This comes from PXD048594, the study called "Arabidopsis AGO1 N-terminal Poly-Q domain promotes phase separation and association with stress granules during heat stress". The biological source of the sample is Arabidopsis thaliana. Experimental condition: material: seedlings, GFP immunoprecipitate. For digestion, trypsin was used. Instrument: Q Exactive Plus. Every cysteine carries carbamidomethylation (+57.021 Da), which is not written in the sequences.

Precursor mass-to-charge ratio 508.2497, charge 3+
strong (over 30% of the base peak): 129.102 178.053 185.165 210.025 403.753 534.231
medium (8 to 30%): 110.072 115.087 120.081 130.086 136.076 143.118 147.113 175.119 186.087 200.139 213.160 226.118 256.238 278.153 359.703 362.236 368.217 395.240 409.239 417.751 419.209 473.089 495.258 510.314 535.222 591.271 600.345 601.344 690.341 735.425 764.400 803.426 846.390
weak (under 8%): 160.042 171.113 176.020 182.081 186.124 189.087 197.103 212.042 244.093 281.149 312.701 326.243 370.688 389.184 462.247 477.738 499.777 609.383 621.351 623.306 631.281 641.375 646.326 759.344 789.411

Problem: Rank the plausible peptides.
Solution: RFDDPQTQKEMK
How sure: secure
Other contenders: none in contention

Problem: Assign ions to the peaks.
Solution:
y1	147.113
y2	278.153
y6	764.400
y8 2+	495.258
b3	419.209
b4	534.231
b5	631.281
b6	759.344
b10 2+	623.306
y1-H2O	129.102
y1-NH3	130.086
y3-H2O	389.184
y5-NH3	646.326
immonium F	120.081

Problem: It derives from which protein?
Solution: Heat shock 70 kDa protein 9, mitochondrial (HSP70-9, Q8GUM2), residues 126 to 137; the same sequence is also encoded elsewhere (other genes: 1).

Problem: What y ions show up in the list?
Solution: y1, y2, y6 and y8.

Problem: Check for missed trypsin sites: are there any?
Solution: After R1 and K9; 2 in total.

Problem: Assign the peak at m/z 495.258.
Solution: mz=495.258; ion=y8 2+; description=the last 8 residues (PQTQKEMK), charge 2+